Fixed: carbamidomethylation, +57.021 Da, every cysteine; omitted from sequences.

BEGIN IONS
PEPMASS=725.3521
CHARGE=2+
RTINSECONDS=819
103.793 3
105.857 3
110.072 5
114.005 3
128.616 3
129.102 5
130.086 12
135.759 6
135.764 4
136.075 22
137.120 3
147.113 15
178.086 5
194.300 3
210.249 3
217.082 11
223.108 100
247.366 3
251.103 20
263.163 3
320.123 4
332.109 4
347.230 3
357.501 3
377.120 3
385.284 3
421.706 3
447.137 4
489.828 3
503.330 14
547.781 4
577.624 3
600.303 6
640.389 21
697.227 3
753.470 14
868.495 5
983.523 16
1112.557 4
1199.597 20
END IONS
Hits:
1. SYSEDDIHRSIK [0.99]
Formula: C61H96N18O23 | Precursor error: +0.1 ppm | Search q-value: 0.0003 | Neutral mass: 1448.690 Da | Order not shown by the fragments: S1-Y2, S10-I11
Marked peaks:
223.108 → a2
136.075 → Y immonium
640.389 → y5
251.103 → b2
1199.597 → y10
983.523 → y8
147.113 → y1
753.470 → y6
503.330 → y4
130.086 → y1-NH3
217.082 → int. SE
600.303 → y10^2
868.495 → y7
129.102 → y1-H2O
110.072 → H immonium
1112.557 → y9
320.123 → b3-H2O
547.781 → y9-H2O^2
447.137 → int. SEDD
332.109 → int. SED
347.230 → y3
697.227 → b6

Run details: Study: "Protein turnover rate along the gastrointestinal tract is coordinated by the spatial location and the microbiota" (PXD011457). The origin of the sample is Mus musculus. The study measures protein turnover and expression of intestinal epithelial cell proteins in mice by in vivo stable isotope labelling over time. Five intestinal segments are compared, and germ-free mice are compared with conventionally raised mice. Sample details: fraction: SAX fraction pH 3. The protein sample was treated with trypsin for digestion. Frag. method: HCD.